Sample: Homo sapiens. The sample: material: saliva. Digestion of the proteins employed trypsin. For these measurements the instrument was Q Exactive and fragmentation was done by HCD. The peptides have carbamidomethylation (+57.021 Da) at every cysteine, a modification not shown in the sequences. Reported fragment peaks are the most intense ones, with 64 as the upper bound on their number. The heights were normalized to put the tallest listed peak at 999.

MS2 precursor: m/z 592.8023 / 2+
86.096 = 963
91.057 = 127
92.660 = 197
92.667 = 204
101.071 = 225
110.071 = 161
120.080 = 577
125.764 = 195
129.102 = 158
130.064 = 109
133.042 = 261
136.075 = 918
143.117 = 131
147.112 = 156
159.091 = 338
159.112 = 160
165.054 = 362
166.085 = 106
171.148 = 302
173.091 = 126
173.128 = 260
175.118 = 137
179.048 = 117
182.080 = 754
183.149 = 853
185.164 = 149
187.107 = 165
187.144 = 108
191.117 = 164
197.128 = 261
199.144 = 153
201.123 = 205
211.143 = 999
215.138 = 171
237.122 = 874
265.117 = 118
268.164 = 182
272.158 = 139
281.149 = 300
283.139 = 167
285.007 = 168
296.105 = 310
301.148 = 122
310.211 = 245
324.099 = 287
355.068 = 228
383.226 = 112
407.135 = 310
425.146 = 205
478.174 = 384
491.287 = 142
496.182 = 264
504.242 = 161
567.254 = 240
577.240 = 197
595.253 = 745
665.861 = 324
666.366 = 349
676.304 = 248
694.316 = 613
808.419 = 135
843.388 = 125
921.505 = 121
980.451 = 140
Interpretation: CYTAVVPLVY
Match probability: 0.99
Runners-up: n/a
Modified residues: only the fixed ones
Calculated monoisotopic mass: 1183.5947 Da
Precursor mass error: -4.0 ppm
Explained intensity: 41%
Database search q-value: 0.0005
Measured neutral mass: 1183.590 Da
Peptide ends: one end was not made by the enzyme
Annotated peaks:
- immonium L/I, 86.096
- a1, 133.042
- immonium Y, 136.075
- y1, 182.080
- TAV internal, 272.158
- y2, 281.149
- a2, 296.105
- VPL internal, 310.211
- b2, 324.099
- b3-H2O, 407.135
- b3, 425.146
- b4-H2O, 478.174
- y4, 491.287
- b4, 496.182
- a5, 567.254
- b5-H2O, 577.240
- b5, 595.253
- b6-H2O, 676.304
- b6, 694.316